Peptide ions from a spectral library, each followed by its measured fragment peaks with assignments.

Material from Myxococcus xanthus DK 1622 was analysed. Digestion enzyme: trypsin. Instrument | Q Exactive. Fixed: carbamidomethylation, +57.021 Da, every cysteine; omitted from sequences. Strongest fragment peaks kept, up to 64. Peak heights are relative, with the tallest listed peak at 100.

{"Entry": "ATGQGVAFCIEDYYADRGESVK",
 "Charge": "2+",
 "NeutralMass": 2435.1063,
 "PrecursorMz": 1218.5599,
 "ions": [[173.092,21,"b2"],[186.087,14,"GQ internal"],[212.103,8,"b3-H2O"],[228.134,11,"GVA internal"],[243.109,13,"GQG internal"],[246.181,8,"y2"],[247.140,17],[285.156,8,"QGV internal"],[287.135,18,"TGQ internal"],[333.214,24,"y3"],[340.163,7,"b4-H2O"],[342.177,9,"GQGV internal"],[358.172,11,"b4"],[380.155,11],[397.183,10,"b5-H2O"],[398.167,8,"b5-NH3"],[412.219,10],[415.189,17,"b5"],[468.256,9],[469.242,19],[479.224,24],[486.272,24],[496.253,34,"b6-H2O"],[497.241,13,"b6-NH3"],[514.259,27,"b6"],[519.273,12,"y5"],[550.263,13],[567.290,24,"b7-H2O"],[568.278,12,"b7-NH3"],[585.297,16,"b7"],[675.378,55,"y6"],[714.358,16,"b8-H2O"],[715.349,10,"b8-NH3"],[732.368,14,"b8"],[790.405,16,"y7"],[861.441,26,"y8"],[892.397,9,"b9"],[961.938,20,"y16++"],[1011.973,8],[1024.503,25,"y9"],[1039.984,21,"y18++"],[1059.479,7],[1132.516,22,"y20++"],[1187.569,88,"y10"],[1201.048,10],[1209.571,20,"precursor-H2O++"],[1210.053,41,"precursor-NH3++"],[1249.533,12],[1285.563,8,"y11-NH3"],[1302.596,39,"y11"],[1431.641,49,"y12"],[1544.723,38,"y13"],[1686.745,7,"y14-H2O"],[1687.737,14,"y14-NH3"],[1704.753,74,"y14"],[1794.735,7],[1833.807,8,"y15-H2O"],[1851.828,86,"y15"],[1904.851,7,"y16-H2O"],[1905.829,8,"y16-NH3"],[1922.870,100,"y16"],[2078.973,18,"y18"],[2079.947,18],[2103.892,7,"b19"]]}
Est. probability: 0.99

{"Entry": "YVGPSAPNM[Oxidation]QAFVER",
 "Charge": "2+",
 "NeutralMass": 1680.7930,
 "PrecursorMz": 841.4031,
 "ions": [[127.087,7,"GP-CO internal"],[129.103,8],[136.076,41,"imm(Y)"],[147.113,4],[155.082,15,"GP internal"],[173.093,4],[175.119,25,"y1"],[197.129,5],[224.103,10,"GPS-H2O internal"],[235.144,43,"a2"],[238.121,5,"PSA-H2O internal"],[242.114,19,"GPS internal"],[256.127,7,"PSA internal"],[263.139,17,"b2"],[285.155,6],[295.141,24],[304.162,7,"y2"],[313.150,15,"GPSA internal"],[336.119,7],[403.230,17,"y3"],[448.219,5],[522.270,9,"y9-CH4SO++"],[550.298,9,"y4"],[554.269,38,"y9++"],[589.787,25,"y10++"],[624.311,6],[681.825,19,"y12++"],[702.811,5],[710.337,15,"y13++"],[811.916,7],[832.420,6],[864.462,10],[1043.524,67,"y9-CH4SO"],[1107.525,100,"y9"],[1178.569,8,"y10"],[1266.600,7],[1355.679,8,"y13-CH4SO"],[1419.689,13,"y13"],[1420.657,6]]}
Est. probability: 0.99

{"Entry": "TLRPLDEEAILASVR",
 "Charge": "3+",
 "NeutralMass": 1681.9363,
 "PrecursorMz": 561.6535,
 "ions": [[120.081,7],[136.076,12],[143.118,5],[157.108,3,"y1-H2O"],[157.134,11,"AI-CO internal"],[158.092,11,"y1-NH3"],[175.119,33,"y1"],[183.149,6],[185.129,6,"AI internal"],[187.108,3,"SV internal"],[187.144,11,"a2"],[199.108,3],[199.181,6,"IL-CO internal"],[215.114,5],[215.139,4,"b2"],[217.081,6,"DE-CO internal"],[223.155,6],[227.104,3],[227.175,4,"IL internal"],[241.082,3],[245.077,3,"DE internal"],[251.150,6],[257.161,4,"y2-NH3"],[274.187,3,"y2"],[288.203,7],[317.194,6],[326.174,3,"PLD internal"],[328.198,8],[330.167,3],[344.193,3,"y3-NH3"],[345.225,100],[361.220,20,"y3"],[370.198,5],[371.241,9,"b3"],[392.235,6],[413.227,3,"b7++"],[415.233,3,"y4-NH3"],[417.247,3],[432.257,64,"y4"],[477.749,11,"b8++"],[482.273,3,"RPLD internal"],[513.267,10,"b9++"],[516.314,8],[517.267,6],[528.317,3,"y5-NH3"],[544.275,6],[545.341,77,"y5"],[581.380,4,"b5"],[645.354,4],[658.425,26,"y6"],[696.403,19,"b6"],[729.461,15,"y7"],[734.914,3,"y13++"],[742.355,3],[758.431,3],[825.451,18,"b7"],[826.464,6],[858.510,3,"y8"],[926.493,4,"a8"],[954.490,25,"b8"],[997.531,10,"a9"],[1025.526,43,"b9"],[1110.622,6,"a10"],[1138.610,13,"b10"]]}
Est. probability: 0.99